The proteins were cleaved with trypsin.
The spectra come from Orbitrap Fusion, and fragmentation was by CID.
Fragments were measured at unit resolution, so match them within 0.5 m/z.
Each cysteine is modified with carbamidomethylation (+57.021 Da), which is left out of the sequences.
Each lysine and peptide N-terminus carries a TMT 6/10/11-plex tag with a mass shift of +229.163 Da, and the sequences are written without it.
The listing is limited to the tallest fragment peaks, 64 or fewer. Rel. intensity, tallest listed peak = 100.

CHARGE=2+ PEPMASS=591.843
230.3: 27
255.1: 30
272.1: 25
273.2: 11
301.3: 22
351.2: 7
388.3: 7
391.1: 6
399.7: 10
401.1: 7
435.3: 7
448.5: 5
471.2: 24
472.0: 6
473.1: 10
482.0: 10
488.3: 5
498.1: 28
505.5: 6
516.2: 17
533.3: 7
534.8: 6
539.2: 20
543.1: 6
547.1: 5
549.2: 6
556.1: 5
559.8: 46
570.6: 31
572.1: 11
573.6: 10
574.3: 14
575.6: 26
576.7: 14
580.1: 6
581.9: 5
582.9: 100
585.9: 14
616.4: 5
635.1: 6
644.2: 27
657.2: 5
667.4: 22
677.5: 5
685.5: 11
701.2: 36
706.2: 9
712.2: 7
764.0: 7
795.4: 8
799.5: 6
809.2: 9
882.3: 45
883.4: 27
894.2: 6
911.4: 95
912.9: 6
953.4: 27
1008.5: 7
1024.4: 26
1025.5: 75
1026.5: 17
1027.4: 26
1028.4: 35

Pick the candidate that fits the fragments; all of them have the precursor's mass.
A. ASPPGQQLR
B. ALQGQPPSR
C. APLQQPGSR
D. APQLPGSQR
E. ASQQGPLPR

Option E: ASQQGPLPR. Tally of matched b and y ions: 7 for A, 3 for B, 3 for C, 4 for D and 13 for E.

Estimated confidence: secure, 99%
Peaks accounted for: 582.9 -> precursor-H2O++ | 911.4 -> b7+ | 882.3 -> y8+ | 701.2 -> b5+ | 498.1 -> b3-H2O+ | 883.4 -> y8+ 13C | 644.2 -> b4+ | 272.1 -> y2+ | 667.4 -> y6+ | 301.3 -> b1+ | 539.2 -> y5+ | 516.2 -> b3+ | 482.0 -> y4+ | 795.4 -> y7+ | 1008.5 -> b8+ | 388.3 -> b2+ | 488.3 -> a3+